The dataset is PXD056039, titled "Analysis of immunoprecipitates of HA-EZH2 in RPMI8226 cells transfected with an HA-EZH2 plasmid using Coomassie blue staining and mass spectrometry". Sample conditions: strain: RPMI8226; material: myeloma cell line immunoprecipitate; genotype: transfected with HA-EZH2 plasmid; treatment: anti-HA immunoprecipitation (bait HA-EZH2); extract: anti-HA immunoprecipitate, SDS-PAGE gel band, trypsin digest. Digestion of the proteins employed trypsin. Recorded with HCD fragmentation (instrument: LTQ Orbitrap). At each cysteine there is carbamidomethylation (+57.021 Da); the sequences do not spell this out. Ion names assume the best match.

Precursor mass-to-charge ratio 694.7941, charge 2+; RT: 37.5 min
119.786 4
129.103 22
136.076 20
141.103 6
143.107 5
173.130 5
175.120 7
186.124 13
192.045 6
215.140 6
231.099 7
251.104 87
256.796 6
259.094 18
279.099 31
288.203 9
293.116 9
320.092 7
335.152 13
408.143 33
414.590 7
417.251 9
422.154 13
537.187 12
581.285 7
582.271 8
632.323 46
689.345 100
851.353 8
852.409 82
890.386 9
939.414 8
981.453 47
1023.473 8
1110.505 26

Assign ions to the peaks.
136.076 immonium Y; 175.120 y1+; 231.099 EE-CO internal; 251.104 a2+; 259.094 EE internal; 279.099 b2+; 293.116 YE internal; 335.152 y2+; 408.143 b3+; 537.187 b4+; 632.323 y5+; 689.345 y6+; 852.409 y7+; 981.453 y8+; 1110.505 y9+

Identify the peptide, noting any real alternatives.
#1 DYEEYGPSICR (99%)

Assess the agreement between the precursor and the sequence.
Taking 694.7930 as the calculated m/z, the error equals +1.6 ppm.

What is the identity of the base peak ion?
Peak m/z 689.345 -> y6+: the last 6 residues (GPSICR), charge 1+.